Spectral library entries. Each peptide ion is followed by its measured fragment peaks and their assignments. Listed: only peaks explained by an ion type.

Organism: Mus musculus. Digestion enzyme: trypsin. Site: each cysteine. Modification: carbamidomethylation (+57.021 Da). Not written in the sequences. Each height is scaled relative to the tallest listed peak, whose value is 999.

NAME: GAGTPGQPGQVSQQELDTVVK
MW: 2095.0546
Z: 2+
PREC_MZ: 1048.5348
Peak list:
(101.07,77) = a2
(129.10,55) = y1-H2O
(147.11,87) = y1
(246.18,119) = y2
(283.14,576) = internal PGQ
(287.13,115) = b4
(366.18,65) = b5-H2O
(423.20,79) = b6-H2O
(446.30,121) = y4
(551.26,448) = b7-H2O
(552.25,108) = b7-NH3
(561.32,74) = y5
(565.28,53) = internal PGQPGQ
(569.27,200) = b7
(764.40,351) = y14 2+
(803.45,53) = y7
(819.43,53) = y15-H2O 2+
(896.96,130) = y17-NH3 2+
(905.47,693) = y17 2+
(931.50,58) = y8
(1039.53,48) = prec-H2O 2+
(1146.60,281) = y10
(1245.66,138) = y11
(1430.74,70) = y13
(1509.79,49) = y14-H2O
(1527.80,999) = y14
(1809.93,82) = y17
Confidence in the match: 99%

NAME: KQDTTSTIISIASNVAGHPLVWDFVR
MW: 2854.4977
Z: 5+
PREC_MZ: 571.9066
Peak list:
(110.07,231) = H immonium
(120.08,111) = b2-H2O 2+
(159.09,188) = W immonium
(167.09,76) = internal GH-CO
(173.13,427) = internal IS-CO
(175.12,107) = y1
(195.09,103) = internal GH
(201.12,203) = internal IS
(202.08,94) = internal SN
(266.12,195) = internal AGH
(272.16,78) = internal SIA
(353.17,96) = y5-NH3 2+
(372.19,110) = b3
(421.25,246) = y3
(516.29,82) = y8 2+
(529.28,83) = b10-H2O 2+
(536.28,245) = y4
(574.28,90) = b5
(613.33,77) = y10 2+
(643.30,92) = b6-H2O
(648.85,326) = y11 2+
(698.38,105) = y12 2+
(722.36,226) = y5
(744.35,243) = b7-H2O
(755.40,116) = y13 2+
(762.36,318) = b7
(798.92,165) = y14 2+
(821.42,103) = y6
(825.93,96) = y15-NH3 2+
(834.44,271) = y15 2+
(857.43,79) = b8-H2O
(875.45,286) = b8
(1031.57,999) = y8
(1057.56,75) = b10-H2O
(1225.64,104) = y10
(1296.69,102) = y11
Confidence in the match: 99%

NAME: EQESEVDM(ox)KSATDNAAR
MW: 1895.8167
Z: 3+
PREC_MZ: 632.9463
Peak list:
(102.06,259) = a1
(175.12,243) = y1
(199.07,208) = internal ES-H2O
(217.08,264) = internal ES
(240.10,999) = b2-H2O
(241.08,163) = b2-NH3
(258.11,138) = b2
(369.14,213) = b3-H2O
(431.24,368) = y4
(467.24,156) = y9 2+
(540.76,321) = y10 2+
(546.26,253) = y5
(566.27,118) = y11-CH4SO 2+
(598.27,269) = y11 2+
(615.81,180) = y12-CH4SO 2+
(647.31,433) = y6
(647.80,259) = y12 2+
(680.32,109) = y13-CH4SO 2+
(712.33,146) = y13 2+
(718.35,395) = y7
(723.84,286) = y14-CH4SO 2+
(755.84,301) = y14 2+
(788.37,203) = y15-CH4SO 2+
(805.38,938) = y8
(811.36,117) = y15-H2O 2+
(820.36,173) = y15 2+
(820.87,198) = y15 2+ iso1
(933.47,198) = y9
Confidence in the match: 99%

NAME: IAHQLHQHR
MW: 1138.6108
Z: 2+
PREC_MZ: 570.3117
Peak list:
(110.07,833) = H immonium
(175.12,440) = y1
(209.10,234) = internal AH
(266.12,287) = internal HQ
(312.18,145) = y2
(322.19,364) = b3
(337.16,172) = internal AHQ
(440.24,294) = y3
(450.25,250) = b4
(478.25,999) = y7 2+
(513.77,626) = y8 2+
(577.30,667) = y4
(690.38,911) = y5
(801.41,201) = y6-NH3
(818.44,991) = y6
(955.48,140) = y7
Confidence in the match: 99%